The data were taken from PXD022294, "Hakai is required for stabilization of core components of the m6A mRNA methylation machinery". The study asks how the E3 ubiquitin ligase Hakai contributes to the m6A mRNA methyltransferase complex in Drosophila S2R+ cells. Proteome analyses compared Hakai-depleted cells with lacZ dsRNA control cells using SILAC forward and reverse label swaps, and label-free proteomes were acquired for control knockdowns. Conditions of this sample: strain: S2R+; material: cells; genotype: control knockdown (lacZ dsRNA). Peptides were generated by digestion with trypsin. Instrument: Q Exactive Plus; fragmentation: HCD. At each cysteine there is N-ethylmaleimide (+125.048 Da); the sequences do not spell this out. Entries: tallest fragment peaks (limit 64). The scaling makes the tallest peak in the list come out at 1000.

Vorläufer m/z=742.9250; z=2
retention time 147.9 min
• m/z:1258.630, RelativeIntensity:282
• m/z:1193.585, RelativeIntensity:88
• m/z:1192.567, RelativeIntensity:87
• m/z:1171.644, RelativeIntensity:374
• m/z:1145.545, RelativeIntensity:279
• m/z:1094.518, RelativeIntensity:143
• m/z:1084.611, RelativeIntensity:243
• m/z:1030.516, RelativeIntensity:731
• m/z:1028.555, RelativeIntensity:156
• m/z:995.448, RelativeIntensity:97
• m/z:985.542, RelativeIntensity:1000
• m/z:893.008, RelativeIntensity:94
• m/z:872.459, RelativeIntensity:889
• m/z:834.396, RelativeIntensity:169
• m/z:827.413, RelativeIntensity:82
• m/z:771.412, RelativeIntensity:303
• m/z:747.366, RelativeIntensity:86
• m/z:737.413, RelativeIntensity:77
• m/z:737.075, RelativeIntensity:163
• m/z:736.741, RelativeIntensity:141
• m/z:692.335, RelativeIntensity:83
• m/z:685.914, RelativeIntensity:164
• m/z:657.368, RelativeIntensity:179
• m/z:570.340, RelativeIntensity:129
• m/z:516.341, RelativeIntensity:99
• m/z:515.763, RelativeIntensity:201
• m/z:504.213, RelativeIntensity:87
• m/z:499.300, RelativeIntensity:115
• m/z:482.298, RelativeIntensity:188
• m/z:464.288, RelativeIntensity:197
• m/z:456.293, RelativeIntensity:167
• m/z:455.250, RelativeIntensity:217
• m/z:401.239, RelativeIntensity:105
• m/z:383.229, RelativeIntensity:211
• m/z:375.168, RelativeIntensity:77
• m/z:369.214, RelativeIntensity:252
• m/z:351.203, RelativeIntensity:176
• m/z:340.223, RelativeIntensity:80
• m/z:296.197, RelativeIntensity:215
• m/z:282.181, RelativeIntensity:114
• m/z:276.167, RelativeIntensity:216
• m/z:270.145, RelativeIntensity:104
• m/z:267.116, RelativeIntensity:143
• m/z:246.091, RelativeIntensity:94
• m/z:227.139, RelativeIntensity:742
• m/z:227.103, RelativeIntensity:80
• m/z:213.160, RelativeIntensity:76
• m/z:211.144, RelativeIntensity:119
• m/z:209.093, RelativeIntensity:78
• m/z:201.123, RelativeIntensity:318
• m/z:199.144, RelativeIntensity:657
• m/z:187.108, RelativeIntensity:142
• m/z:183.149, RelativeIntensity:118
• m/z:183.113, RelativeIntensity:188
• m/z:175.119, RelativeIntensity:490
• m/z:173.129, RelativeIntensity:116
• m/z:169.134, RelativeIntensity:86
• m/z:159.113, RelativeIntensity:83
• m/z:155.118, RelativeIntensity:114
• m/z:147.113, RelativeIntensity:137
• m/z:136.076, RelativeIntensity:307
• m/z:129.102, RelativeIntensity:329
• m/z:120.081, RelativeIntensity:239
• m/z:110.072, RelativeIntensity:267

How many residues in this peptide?
Number of residues: 14.

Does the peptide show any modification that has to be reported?
No modifications to list.

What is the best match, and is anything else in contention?
LSISVITNSNPAIR
Conf.: high, 99%

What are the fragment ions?
985.542 y9; 872.459 y8; 175.119 y1; 1171.644 y11; 201.123 b2; 771.412 y7; 1084.611 y10; 296.197 b3-H2O; 383.229 b4-H2O; 482.298 b5-H2O; 183.113 b2-H2O; 657.368 y6; 456.293 y4; 570.340 y5; 173.129 a2; 282.181 int PAI; 401.239 b4

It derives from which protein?
Leucine-rich repeat, isoform F (LRR, A0A0B4KEE7), residues 277 to 290 (not unique: other genes encoding it, 1).

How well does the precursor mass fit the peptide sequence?
The deviation from the calculated m/z of 742.9252 is -0.3 ppm.

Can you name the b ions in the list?
b2 and b4.